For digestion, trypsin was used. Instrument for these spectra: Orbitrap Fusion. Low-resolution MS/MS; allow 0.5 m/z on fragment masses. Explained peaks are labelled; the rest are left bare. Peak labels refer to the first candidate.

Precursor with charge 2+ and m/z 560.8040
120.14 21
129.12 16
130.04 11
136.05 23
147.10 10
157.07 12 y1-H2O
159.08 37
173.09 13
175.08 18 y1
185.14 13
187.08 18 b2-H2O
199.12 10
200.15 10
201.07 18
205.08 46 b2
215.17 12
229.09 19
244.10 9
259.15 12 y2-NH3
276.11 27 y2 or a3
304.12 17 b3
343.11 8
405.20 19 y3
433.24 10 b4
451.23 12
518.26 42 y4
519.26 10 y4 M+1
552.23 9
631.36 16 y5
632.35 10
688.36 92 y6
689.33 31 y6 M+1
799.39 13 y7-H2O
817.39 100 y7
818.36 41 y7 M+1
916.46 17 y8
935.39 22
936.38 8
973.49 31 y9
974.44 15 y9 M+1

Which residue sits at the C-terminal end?
The residue is arginine (R).

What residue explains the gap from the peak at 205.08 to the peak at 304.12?
With a residue mass of 99.07, valine (V) matches the gap of 99.04.

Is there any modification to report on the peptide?
No reportable modification.

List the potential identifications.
{"FGVEGIIETR": "99%"}

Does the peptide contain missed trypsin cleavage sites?
No site was missed.